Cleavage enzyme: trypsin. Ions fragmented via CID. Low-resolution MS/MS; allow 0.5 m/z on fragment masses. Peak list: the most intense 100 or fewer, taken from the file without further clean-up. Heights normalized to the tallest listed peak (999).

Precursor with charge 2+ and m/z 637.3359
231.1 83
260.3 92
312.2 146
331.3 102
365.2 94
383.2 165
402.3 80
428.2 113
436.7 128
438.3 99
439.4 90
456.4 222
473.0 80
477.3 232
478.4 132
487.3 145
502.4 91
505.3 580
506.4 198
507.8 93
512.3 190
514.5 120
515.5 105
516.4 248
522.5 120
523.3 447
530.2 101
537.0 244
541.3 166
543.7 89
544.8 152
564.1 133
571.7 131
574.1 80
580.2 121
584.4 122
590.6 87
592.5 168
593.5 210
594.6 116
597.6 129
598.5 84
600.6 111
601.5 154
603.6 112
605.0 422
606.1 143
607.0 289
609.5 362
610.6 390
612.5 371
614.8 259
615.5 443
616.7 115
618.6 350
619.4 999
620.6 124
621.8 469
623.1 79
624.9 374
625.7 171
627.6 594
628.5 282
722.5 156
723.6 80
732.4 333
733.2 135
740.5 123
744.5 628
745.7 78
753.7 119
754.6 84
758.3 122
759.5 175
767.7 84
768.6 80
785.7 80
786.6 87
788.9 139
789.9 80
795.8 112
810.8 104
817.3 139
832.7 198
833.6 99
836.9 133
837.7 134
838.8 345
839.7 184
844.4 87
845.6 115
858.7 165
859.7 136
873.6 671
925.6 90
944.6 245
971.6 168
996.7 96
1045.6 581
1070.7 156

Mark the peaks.
* 260.3 = y2 +LK
* 331.3 = y3 +A
* 402.3 = y4 +A
* 516.4 = y5 +N
* 615.5 = y6 +V
* 744.5 = y7 +E
* 873.6 = y8 +E
* 944.6 = y9 +A
* 473.0 = y9^2+
* 1045.6 = y10 +T
* 523.3 = y10^2+
* 312.2 = b3-H2O
* 383.2 = b4-H2O
* 512.3 = b5-H2O
* 740.5 = b7-H2O
* 616.7 = y6 isotope

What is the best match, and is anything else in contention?
EVTAEEVNAALK
Match confidence: near certain, 99%

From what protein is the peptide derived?
Glyceraldehyde-3-phosphate dehydrogenase 1 (gapA, P09124), residues 251 to 262.

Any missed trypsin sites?
It has none.

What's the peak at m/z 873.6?
m/z 873.6 is identified as y8, representing the last 8 residues (EEVNAALK), charge 1+.